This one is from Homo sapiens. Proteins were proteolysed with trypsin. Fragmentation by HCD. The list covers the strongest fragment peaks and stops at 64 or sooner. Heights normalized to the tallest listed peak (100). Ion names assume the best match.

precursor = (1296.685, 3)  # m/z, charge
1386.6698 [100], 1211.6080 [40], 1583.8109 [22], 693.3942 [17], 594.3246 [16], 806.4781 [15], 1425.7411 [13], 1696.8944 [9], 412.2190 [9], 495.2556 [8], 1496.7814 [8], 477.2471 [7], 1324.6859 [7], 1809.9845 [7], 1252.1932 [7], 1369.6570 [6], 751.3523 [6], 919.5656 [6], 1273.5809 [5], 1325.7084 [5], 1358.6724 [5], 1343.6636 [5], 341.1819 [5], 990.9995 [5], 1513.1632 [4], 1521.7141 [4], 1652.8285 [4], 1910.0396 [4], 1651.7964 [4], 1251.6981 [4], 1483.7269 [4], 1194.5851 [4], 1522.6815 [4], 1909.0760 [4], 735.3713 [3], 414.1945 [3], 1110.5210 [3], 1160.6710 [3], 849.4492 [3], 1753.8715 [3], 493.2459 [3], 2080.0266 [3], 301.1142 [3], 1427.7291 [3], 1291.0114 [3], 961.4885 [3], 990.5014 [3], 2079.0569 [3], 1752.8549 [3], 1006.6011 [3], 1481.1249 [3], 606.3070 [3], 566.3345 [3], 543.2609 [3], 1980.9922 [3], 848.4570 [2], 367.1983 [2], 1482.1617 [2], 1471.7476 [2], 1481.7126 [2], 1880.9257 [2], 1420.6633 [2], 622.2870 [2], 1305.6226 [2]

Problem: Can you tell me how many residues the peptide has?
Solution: The peptide is 33 residues long.

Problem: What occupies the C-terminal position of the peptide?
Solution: K, that is, lysine.

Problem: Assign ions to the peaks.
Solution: 493.2459: y4, 622.2870: y5, 735.3713: y6, 848.4570: y7, 1211.6080: y10, 606.3070: y10++, 1324.6859: y11, 1425.7411: y12, 1496.7814: y13, 1583.8109: y14, 1696.8944: y15, 1809.9845: y16, 1909.0760: y17, 1251.6981: y23++, 301.1142: b2, 414.1945: b3, 1110.5210: b8, 1273.5809: b9, 1386.6698: b10, 1483.7269: b11, 1651.7964: b13, 1752.8549: b14, 1880.9257: b15, 990.5014: b16++, 2079.0569: b17, 1194.5851: y10-NH3, 1369.6570: b10-NH3, 1358.6724: a10, 1291.0114: precursor-NH3+++, 367.1983: int PPAT, 477.2471: int LPHE, 495.2556: int PPATQ, 594.3246: int PPATQV, 990.9995: b16++ iso1, 1252.1932: y23++ iso1, 1753.8715: b14 iso1

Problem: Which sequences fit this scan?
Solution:
* (+43.01)-EQIYDVYRYLPPATQVVLISATLPHEILEMTNK - 99%

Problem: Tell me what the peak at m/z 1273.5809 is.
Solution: The peak at m/z 1273.5809 is the ion b9, which here means the first 9 residues (EQIYDVYRY), charge 1+.

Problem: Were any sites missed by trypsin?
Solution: Cleavage did not occur after R8; the total is 1.

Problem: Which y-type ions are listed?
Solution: y4, y5, y6, y7, y10, y11, y12, y13, y14, y15, y16, y17 and y23.

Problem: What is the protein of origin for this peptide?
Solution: Eukaryotic initiation factor 4A-III (EIF4A3, P38919), residues 199 to 231.